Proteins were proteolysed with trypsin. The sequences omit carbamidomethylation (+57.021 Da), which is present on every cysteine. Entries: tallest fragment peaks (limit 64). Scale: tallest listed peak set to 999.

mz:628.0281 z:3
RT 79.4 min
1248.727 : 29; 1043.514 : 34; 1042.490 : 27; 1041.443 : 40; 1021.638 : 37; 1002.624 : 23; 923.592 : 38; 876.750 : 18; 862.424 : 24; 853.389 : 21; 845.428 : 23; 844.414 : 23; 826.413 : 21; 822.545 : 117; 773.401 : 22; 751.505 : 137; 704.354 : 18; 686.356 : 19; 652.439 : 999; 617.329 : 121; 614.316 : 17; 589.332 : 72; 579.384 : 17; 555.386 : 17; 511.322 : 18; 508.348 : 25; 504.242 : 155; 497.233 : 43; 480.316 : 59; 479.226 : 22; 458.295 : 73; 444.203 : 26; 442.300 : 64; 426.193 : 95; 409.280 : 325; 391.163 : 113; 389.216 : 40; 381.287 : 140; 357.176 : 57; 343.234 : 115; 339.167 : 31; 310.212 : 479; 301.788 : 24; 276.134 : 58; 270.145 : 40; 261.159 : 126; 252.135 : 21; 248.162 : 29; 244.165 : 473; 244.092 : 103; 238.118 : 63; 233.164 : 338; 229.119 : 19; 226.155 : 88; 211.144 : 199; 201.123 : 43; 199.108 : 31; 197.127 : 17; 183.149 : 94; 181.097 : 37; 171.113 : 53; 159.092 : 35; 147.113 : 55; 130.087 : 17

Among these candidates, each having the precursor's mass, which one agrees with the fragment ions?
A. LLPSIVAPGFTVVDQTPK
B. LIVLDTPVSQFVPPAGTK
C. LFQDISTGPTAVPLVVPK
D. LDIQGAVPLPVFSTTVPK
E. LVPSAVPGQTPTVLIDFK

Select C (LFQDISTGPTAVPLVVPK).

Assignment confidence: 0.99
Peak labels:
mz,ion
147.113,y1
244.165,y2
343.234,y3
442.300,y4
555.386,y5
652.439,y6
751.505,y7
822.545,y8
923.592,y9
261.159,b2
389.216,b3
504.242,b4
617.329,b5
704.354,b6
862.424,b8
130.087,y1-NH3
226.155,y2-H2O
1002.624,y10-H2O
1248.727,y13-NH3
686.356,b6-H2O
844.414,b8-H2O
1043.514,b10-NH3
233.164,a2
589.332,a5
171.113,AV internal
181.097,PT-H2O internal
183.149,PL-CO internal
197.127,VP internal
199.108,PT internal
201.123,IS internal
211.144,PL internal
229.119,DI internal
244.092,QD internal
252.135,PTA-H2O internal
270.145,PTA internal
276.134,FQ internal
310.212,VPL internal
357.176,QDI internal
391.163,FQD internal
409.280,VPLV internal